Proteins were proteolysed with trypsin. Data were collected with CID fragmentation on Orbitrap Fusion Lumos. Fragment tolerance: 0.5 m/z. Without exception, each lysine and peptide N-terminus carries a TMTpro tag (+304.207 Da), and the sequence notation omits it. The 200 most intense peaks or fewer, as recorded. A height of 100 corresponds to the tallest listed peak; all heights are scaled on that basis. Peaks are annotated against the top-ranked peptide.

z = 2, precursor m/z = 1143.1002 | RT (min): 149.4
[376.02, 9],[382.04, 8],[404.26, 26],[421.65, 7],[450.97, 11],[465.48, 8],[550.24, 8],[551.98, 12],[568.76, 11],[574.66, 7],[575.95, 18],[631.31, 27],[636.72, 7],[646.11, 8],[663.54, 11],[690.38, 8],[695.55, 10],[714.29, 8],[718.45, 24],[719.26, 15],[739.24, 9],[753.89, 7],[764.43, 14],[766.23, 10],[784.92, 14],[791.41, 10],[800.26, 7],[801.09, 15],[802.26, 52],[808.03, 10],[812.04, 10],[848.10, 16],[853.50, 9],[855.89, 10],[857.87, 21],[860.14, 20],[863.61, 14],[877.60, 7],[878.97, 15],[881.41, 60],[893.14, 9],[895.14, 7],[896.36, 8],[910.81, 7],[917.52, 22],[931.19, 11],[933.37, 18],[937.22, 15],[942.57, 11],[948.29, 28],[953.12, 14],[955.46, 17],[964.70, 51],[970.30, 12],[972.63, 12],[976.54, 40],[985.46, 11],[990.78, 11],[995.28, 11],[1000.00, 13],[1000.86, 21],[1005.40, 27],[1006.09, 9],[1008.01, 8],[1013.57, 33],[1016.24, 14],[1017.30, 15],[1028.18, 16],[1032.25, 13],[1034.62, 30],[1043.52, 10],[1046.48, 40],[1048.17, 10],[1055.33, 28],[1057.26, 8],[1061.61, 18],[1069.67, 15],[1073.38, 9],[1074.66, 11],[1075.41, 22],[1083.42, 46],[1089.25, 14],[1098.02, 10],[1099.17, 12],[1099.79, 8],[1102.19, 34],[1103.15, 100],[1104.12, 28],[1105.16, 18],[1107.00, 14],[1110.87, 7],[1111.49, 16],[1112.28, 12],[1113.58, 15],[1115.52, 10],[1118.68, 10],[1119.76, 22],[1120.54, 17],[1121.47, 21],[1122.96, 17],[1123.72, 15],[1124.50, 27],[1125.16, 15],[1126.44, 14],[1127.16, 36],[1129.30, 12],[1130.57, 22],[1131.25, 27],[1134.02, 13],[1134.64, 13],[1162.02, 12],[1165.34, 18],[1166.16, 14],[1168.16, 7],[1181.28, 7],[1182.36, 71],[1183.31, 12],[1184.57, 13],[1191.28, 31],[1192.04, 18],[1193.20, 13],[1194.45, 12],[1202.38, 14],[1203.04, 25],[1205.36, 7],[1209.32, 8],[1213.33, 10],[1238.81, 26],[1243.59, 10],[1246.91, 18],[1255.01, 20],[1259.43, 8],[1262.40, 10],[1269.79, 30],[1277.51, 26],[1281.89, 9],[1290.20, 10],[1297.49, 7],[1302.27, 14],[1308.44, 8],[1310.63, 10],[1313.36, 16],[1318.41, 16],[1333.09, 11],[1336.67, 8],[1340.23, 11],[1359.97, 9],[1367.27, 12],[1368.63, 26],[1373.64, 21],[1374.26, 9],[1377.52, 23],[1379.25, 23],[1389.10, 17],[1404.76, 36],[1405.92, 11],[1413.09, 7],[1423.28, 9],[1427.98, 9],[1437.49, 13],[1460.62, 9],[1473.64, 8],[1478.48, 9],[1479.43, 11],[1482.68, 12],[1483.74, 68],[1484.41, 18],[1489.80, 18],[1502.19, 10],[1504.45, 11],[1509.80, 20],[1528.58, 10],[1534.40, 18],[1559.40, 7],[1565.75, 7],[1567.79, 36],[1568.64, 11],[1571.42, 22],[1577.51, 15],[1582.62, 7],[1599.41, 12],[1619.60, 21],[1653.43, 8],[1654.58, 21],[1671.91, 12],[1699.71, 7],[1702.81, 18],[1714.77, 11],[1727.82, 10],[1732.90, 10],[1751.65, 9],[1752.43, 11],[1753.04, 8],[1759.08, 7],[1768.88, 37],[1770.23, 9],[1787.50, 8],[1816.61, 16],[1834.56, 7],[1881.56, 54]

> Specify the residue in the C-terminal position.
Lysine, symbol K.

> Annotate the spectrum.
- 404.26: b(1)
- 631.31: b(3)
- 690.38: a(4)
- 718.45: b(4)
- 802.26: y(4)
- 853.50: a(5)
- 881.41: b(5)
- 917.52: y(5)
- 1046.48: y(6)
- 1083.42: b(6)
- 1103.15: y(7)
- 1104.12: y(7)+i
- 1134.02: precursor-H2O(2+)
- 1182.36: b(7)
- 1183.31: b(7)+i
- 1202.38: y(8)
- 1368.63: b(9)
- 1404.76: y(9)
- 1405.92: y(9)+i
- 1483.74: b(10)
- 1567.79: y(10)
- 1568.64: y(10)+i
- 1768.88: y(12)
- 1834.56: b(13)
- 1881.56: y(13)

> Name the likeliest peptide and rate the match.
{"VLNSYW(+15.99)VGEDSTYK": 0.90}

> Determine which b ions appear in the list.
b1, b3, b4, b5, b6, b7, b9, b10 and b13.

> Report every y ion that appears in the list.
y4, y5, y6, y7, y8, y9, y10, y12 and y13.